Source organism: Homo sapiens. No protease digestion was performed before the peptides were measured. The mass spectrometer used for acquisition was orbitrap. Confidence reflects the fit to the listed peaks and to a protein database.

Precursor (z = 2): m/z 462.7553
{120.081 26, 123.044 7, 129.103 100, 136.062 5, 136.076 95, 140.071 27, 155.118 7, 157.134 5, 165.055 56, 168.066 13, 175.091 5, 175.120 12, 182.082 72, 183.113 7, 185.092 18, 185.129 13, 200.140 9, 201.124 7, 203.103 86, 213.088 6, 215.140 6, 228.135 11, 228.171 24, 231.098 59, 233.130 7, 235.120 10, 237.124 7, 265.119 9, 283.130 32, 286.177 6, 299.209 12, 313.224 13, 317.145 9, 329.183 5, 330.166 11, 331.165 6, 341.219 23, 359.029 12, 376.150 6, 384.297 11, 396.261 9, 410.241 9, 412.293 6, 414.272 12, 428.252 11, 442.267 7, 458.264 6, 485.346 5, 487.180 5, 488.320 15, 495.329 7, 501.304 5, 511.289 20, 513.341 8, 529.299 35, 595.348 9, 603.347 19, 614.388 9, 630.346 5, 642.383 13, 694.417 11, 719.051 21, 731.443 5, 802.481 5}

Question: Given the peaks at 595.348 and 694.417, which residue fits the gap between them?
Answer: The interval measures 99.069 and matches valine (V), residue mass 99.068.

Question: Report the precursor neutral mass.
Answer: 923.496 Da, calculated as (m/z − 1.00728) × 2.

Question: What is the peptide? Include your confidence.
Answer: TEVKAITY
Probability: 99%
Other possibilities: n/a

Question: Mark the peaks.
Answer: 182.082 [y1] | 283.130 [y2] | 595.348 [y5] | 694.417 [y6] | 231.098 [b2] | 330.166 [b3] | 458.264 [b4] | 529.299 [b5] | 642.383 [b6] | 265.119 [y2-H2O] | 213.088 [b2-H2O] | 511.289 [b5-H2O] | 203.103 [a2] | 501.304 [a5] | 614.388 [a6] | 157.134 [AI-CO internal] | 185.129 [AI internal] | 200.140 [KA internal] | 215.140 [IT internal] | 228.171 [VK internal] | 286.177 [AIT internal] | 299.209 [VKA internal] | 313.224 [KAI internal] | 412.293 [VKAI internal] | 414.272 [KAIT internal] | 428.252 [EVKA internal] | 136.076 [Y immonium]

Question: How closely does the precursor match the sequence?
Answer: The computed m/z is 462.7555; the error is therefore -0.4 ppm.

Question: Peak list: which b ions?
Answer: b2, b3, b4, b5 and b6.